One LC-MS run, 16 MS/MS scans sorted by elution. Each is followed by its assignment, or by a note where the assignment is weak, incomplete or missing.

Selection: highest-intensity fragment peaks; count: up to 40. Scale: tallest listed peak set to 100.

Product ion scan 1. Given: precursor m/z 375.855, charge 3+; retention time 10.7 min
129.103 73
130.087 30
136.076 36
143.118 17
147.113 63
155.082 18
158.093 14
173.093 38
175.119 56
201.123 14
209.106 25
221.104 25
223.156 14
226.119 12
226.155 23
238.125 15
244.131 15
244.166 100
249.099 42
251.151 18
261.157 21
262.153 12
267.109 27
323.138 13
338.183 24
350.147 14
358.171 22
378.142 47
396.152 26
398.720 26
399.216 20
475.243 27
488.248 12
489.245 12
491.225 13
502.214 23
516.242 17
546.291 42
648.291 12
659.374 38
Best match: AEEHLSNTPK - near certain, 99%
Calculated mass: 1124.5462 Da
Bond coverage: 5 of 9
Order taken from the database: A1-E3, S6-T8
Fragment ions: y1 = 147.113 | y2 = 244.166 | y5 = 546.291 | y6 = 659.374 | y7++ = 398.720 | y1-H2O = 129.103 | y1-NH3 = 130.087 | y2-H2O = 226.155 | a2 = 173.093 | HLS internal = 338.183 | EEH-H2O internal = 378.142 | EEH internal = 396.152

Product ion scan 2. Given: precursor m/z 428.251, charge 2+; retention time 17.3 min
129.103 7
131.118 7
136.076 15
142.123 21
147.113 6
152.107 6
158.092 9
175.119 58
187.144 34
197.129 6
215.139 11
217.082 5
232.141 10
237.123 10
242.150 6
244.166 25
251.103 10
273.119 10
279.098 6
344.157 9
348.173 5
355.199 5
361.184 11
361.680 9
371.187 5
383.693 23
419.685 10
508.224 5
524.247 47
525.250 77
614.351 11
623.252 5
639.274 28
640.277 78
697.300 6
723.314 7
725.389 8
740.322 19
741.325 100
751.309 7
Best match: LQELQPK - very likely, 90%
Calculated mass: 854.4862 Da
Bond coverage: 3 of 6
Order taken from the database: L1-Q2, E3-Q5
Fragment ions: y1 = 147.113 | y2 = 244.166 | y5 = 614.351 | b2 = 242.150 | y1-H2O = 129.103 | y3-NH3 = 355.199 | y6-NH3 = 725.389
Looks chimeric with: ITDYADR (2+), giving y1 = 175.119 | b2 = 215.139 | y3 = 361.184 | y4 = 524.247 | y5 = 639.274 | y6 = 740.322

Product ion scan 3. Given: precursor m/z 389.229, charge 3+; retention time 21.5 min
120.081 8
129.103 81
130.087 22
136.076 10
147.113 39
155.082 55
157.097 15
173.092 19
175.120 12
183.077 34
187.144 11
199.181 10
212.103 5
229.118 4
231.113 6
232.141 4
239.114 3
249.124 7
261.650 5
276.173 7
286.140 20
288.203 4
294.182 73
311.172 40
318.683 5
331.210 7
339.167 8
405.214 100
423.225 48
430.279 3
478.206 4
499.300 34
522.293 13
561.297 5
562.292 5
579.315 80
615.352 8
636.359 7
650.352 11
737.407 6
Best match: LLTTTHPNIR - very likely, 90%
Calculated mass: 1164.6615 Da
Bond coverage: 5 of 9
Order taken from the database: L1-T4, P7-N8
Fragment ions: y1 = 175.120 | y2 = 288.203 | y4 = 499.300 | y5 = 636.359 | y5++ = 318.683 | y6 = 737.407 | a2 = 199.181
Looks chimeric with: EAGVEFK (2+), giving y1 = 147.113 | y2 = 294.182 | y3 = 423.225 | y4 = 522.293 | y5 = 579.315 | y6 = 650.352

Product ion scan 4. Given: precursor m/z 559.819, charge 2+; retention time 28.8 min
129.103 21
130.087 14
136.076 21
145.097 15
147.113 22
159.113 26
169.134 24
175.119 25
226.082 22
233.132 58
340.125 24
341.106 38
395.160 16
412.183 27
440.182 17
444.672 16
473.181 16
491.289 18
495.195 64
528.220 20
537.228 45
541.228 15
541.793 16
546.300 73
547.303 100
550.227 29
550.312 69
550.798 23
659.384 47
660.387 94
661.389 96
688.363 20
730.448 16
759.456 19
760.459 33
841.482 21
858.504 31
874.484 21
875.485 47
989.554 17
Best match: M(ox)IQQQTLLK - very likely, 90%
Calculated mass: 1117.6165 Da
Bond coverage: 3 of 8
Order taken from the database: M1-I2, Q4-L8
Fragment ions: y1 = 147.113 | y6 = 730.448 | y7 = 858.504 | y1-H2O = 129.103 | y1-NH3 = 130.087 | y7-NH3 = 841.482 | a2 = 233.132

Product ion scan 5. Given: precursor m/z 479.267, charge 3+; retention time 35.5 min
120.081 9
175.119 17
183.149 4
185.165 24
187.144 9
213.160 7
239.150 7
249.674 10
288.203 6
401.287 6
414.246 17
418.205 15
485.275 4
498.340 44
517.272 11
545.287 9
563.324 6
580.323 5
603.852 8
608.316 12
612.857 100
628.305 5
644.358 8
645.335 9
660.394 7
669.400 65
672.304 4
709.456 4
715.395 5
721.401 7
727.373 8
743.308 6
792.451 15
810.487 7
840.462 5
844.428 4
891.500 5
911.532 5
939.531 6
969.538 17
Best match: RPAPGELAVMPAAR - very likely, 90%
Calculated mass: 1434.7766 Da
Bond coverage: 6 of 13
Order taken from the database: R1-E6, P11-A13
Fragment ions: y1 = 175.119 | y4 = 414.246 | y5 = 545.287 | y6 = 644.358 | y7 = 715.395 | b6 = 608.316 | b7 = 721.401 | b9 = 891.500 | a6 = 580.323
Looks chimeric with: VLVRPSGTEPIIR (3+), giving b2 = 213.160 | y2 = 288.203 | y3 = 401.287 | y4 = 498.340 | b8 = 810.487 | b9 = 939.531 | y9 = 969.538

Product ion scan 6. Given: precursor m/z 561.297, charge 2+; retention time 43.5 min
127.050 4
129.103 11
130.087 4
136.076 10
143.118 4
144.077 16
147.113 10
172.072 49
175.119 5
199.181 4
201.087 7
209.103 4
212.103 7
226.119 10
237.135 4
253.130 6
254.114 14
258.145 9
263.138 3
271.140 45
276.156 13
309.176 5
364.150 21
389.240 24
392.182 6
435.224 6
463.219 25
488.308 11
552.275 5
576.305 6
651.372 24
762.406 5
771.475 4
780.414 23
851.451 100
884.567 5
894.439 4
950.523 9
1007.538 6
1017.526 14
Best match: NGVAEYVIEK - near certain, 99%
Calculated mass: 1120.5764 Da
Bond coverage: 9 of 9
Order taken from the database: none
Fragment ions: y1 = 147.113 | y2 = 276.156 | y3 = 389.240 | y4 = 488.308 | y5 = 651.372 | y6 = 780.414 | y7 = 851.451 | y8 = 950.523 | y9 = 1007.538 | b2 = 172.072 | b3 = 271.140 | y1-H2O = 129.103 | y1-NH3 = 130.087 | y2-H2O = 258.145 | y6-H2O = 762.406 | b3-H2O = 253.130 | b3-NH3 = 254.114 | a2 = 144.077 | AE internal = 201.087 | YV internal = 263.138 | AEY internal = 364.150 | EYV internal = 392.182 | VAEY internal = 463.219 | immonium Y = 136.076

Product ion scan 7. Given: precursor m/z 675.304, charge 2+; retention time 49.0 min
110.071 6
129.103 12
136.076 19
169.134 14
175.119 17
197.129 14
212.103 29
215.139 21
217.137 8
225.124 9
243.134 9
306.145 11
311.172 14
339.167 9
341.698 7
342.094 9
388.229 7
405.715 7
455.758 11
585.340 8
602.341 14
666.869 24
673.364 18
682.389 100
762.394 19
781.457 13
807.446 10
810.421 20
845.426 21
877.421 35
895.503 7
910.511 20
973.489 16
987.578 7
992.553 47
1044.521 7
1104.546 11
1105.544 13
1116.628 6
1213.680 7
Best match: EDDIDC(cam)TIAAAR - very likely, 90%
Calculated mass: 1348.5929 Da
Bond coverage: 4 of 11
Order taken from the database: E1-I4, C6-I8
Fragment ions: y1 = 175.119 | y4 = 388.229 | y7 = 762.394 | y8 = 877.421 | y6-NH3 = 585.340 | b3-H2O = 342.094
Looks chimeric with: ELNPNVPPALER (2+), giving b2 = 243.134 | y6 = 682.389 | y7 = 781.457 | y8 = 895.503 | y9 = 992.553

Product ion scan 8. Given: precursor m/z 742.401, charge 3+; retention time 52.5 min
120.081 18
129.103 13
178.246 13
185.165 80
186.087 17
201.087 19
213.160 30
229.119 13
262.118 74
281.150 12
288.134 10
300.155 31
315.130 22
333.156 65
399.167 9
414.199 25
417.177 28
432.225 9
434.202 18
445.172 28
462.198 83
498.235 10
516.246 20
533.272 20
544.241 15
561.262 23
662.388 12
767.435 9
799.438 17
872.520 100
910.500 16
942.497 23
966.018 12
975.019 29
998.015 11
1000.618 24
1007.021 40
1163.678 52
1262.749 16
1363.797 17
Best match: IVEGTQSM(ox)TVYKPITTLATR - very likely, 90%
Calculated mass: 2224.1773 Da
Bond coverage: 9 of 19
Order taken from the database: I1-V2, G4-Q6, S7-M8, P13-I14, T15-R20
Fragment ions: y6 = 662.388 | y8 = 872.520 | y9 = 1000.618 | y10 = 1163.678 | y11 = 1262.749 | y12 = 1363.797 | y14++ = 799.438 | y17++ = 942.497 | y18++ = 1007.021 | b2 = 213.160 | y14-CH4SO++ = 767.435 | y17-CH4SO++ = 910.500 | y18-CH4SO++ = 975.019 | y18-H2O++ = 998.015 | a2 = 185.165

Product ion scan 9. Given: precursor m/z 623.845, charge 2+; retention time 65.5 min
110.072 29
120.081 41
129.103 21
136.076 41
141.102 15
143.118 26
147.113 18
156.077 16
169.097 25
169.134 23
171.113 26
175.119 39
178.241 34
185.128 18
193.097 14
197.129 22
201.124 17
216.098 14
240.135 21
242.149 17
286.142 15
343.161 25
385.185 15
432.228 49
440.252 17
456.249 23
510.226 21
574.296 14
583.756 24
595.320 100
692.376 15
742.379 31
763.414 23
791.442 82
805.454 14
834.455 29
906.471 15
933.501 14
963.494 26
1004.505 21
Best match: LAEVAAATMTLR - very likely, 85%
Calculated mass: 1245.6751 Da
Bond coverage: 5 of 11
Order taken from the database: L1-A2, E3-V4, A7-L11
Fragment ions: y1 = 175.119 | y6 = 692.376 | y7 = 763.414 | y8 = 834.455 | b2 = 185.128

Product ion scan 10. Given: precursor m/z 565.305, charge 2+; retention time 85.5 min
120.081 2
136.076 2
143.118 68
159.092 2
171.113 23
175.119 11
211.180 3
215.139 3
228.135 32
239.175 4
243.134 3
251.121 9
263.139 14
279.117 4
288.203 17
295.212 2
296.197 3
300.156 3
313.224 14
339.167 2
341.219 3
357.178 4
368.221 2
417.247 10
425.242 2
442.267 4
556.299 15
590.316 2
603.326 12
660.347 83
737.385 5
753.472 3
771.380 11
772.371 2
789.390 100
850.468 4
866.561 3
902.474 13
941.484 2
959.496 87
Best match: GLGLEGWELR - near certain, 99%
Calculated mass: 1128.5928 Da
Bond coverage: 8 of 9
Order taken from the database: G1-L2
Fragment ions: y1 = 175.119 | y2 = 288.203 | y3 = 417.247 | y4 = 603.326 | y5 = 660.347 | y6 = 789.390 | y7 = 902.474 | y8 = 959.496 | b2 = 171.113 | b3 = 228.135 | b4 = 341.219 | y6-H2O = 771.380 | y8-H2O = 941.484 | a2 = 143.118 | a4 = 313.224 | parent-H2O++ = 556.299 | LE-CO internal = 215.139 | LE internal = 243.134 | GLE internal = 300.156 | GLEG internal = 357.178 | immonium W = 159.092

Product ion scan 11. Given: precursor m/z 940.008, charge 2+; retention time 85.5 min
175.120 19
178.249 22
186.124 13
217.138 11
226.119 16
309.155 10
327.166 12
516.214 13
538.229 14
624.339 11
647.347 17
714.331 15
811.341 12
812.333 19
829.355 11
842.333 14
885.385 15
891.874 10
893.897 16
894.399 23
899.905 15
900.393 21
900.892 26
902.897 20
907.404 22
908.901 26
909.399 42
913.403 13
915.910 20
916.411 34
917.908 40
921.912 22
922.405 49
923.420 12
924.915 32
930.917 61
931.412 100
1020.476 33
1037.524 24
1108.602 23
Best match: MISPQTIAVATAATGYVGK - toss-up, 60%
Fragment ions: y6 = 624.339 | y12 = 1108.602 | y2-H2O = 186.124 | a2 = 217.138

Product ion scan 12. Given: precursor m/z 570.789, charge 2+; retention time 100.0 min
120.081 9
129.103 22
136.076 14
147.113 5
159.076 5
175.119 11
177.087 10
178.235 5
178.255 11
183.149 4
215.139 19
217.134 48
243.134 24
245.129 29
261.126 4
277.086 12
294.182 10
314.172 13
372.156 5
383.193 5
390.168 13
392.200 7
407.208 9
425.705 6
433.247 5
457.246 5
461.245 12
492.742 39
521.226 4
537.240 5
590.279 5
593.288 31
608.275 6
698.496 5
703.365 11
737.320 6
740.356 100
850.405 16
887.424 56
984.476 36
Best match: GVPFFWTMR - near certain, 99%
Calculated mass: 1139.5586 Da
Bond coverage: 6 of 8
Order taken from the database: G1-V2, T7-M8
Fragment ions: y1 = 175.119 | y3 = 407.208 | y4 = 593.288 | y5 = 740.356 | y6 = 887.424 | y7 = 984.476 | y7++ = 492.742 | a2 = 129.103 | PF-CO internal = 217.134 | PF internal = 245.129 | PFF internal = 392.200 | immonium F = 120.081

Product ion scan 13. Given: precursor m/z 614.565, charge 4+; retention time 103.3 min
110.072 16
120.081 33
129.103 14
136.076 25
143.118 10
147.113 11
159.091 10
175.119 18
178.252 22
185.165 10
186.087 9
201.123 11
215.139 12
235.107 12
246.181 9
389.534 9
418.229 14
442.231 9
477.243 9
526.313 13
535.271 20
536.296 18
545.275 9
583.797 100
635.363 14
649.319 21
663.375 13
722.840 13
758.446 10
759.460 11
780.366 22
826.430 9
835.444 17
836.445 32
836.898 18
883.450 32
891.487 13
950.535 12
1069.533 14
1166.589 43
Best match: GQGLQVTVLDFMPWGYHHLTR - near certain, 99%
Calculated mass: 2454.2267 Da
Bond coverage: 11 of 20
Order taken from the database: G1-Q2, G3-V8, D10-F11, H18-T20
Fragment ions: y1 = 175.119 | y4 = 526.313 | y5 = 663.375 | y6 = 826.430 | y7 = 883.450 | y7++ = 442.231 | y8 = 1069.533 | y8++ = 535.271 | y9 = 1166.589 | y9++ = 583.797 | y9+++ = 389.534 | y10++ = 649.319 | y12++ = 780.366 | y13++ = 836.898 | b2 = 186.087 | VT internal = 201.123 | LT internal = 215.139 | immonium H = 110.072 | immonium F = 120.081 | immonium Y = 136.076 | immonium W = 159.091
Looks chimeric with: RPAPNVAEIMNLIGDVK (3+), giving y1 = 147.113 | y2 = 246.181 | y4 = 418.229 | b5 = 536.296 | b6 = 635.363 | y7 = 758.446 | b8 = 835.444

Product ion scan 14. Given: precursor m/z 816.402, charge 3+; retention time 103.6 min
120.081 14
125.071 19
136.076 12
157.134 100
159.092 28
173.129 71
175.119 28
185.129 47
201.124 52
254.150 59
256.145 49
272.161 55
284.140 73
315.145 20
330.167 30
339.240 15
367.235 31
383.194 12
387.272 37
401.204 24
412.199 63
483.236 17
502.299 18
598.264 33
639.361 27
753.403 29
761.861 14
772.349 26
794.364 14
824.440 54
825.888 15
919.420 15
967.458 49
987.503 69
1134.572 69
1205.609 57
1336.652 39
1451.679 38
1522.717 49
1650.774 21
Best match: AISLEPWQADMAFYANHDLVR - near certain, 99%
Calculated mass: 2446.1740 Da
Bond coverage: 16 of 20
Order taken from the database: A1-I2, L4-E5, P6-W7, L19-V20
Fragment ions: y1 = 175.119 | y3 = 387.272 | y4 = 502.299 | y5 = 639.361 | y6 = 753.403 | y7 = 824.440 | y8 = 987.503 | y9 = 1134.572 | y10 = 1205.609 | y11 = 1336.652 | y12 = 1451.679 | y13 = 1522.717 | y13++ = 761.861 | y14 = 1650.774 | y14++ = 825.888 | y16++ = 967.458 | b2 = 185.129 | b3 = 272.161 | b3-H2O = 254.150 | b4-H2O = 367.235 | a2 = 157.134 | IS-CO internal = 173.129 | IS internal = 201.124 | PW-CO internal = 256.145 | PW internal = 284.140 | WQ internal = 315.145 | SLE internal = 330.167 | PWQ internal = 412.199 | PWQA internal = 483.236 | PWQAD internal = 598.264 | immonium F = 120.081 | immonium Y = 136.076 | immonium W = 159.092

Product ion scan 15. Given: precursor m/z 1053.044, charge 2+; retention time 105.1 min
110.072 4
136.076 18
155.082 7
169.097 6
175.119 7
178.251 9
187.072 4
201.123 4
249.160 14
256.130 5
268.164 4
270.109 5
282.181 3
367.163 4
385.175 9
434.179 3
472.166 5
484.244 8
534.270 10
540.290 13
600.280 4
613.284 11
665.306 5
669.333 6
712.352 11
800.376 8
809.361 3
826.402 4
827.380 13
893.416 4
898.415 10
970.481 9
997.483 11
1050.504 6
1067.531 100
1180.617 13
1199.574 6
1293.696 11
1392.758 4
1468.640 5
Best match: SLFHDLSAAENLDFIATLK - toss-up, 60%
Fragment ions: y13 = 1392.758 | b2 = 201.123 | b5 = 600.280 | immonium H = 110.072

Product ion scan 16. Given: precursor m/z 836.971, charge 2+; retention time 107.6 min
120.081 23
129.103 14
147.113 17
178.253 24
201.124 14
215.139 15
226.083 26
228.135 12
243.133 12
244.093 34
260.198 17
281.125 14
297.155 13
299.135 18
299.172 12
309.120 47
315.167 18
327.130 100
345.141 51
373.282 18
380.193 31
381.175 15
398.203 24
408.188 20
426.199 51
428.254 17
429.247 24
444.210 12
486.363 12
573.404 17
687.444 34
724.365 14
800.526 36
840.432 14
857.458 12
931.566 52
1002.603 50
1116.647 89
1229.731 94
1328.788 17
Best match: ENTVLNAMINSLLLK - near certain, 99%
Calculated mass: 1671.9229 Da
Bond coverage: 13 of 14
Order taken from the database: E1-N2
Fragment ions: y1 = 147.113 | y2 = 260.198 | y3 = 373.282 | y4 = 486.363 | y5 = 573.404 | y6 = 687.444 | y7 = 800.526 | y8 = 931.566 | y9 = 1002.603 | y10 = 1116.647 | y11 = 1229.731 | y12 = 1328.788 | b2 = 244.093 | b3 = 345.141 | b4 = 444.210 | y1-H2O = 129.103 | b2-H2O = 226.083 | b3-H2O = 327.130 | b4-H2O = 426.199 | b7-H2O = 724.365 | TV internal = 201.124 | LN internal = 228.135 | NTV-H2O internal = 297.155 | LNA internal = 299.172 | NTV internal = 315.167 | NTVL internal = 428.254

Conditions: Sample source (organism): Moorella thermoacetica ATCC 39073. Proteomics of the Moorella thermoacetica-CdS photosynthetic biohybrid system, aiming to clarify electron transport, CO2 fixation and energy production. Proteins were digested with trypsin. Spectra were recorded on Orbitrap Fusion Lumos using HCD fragmentation.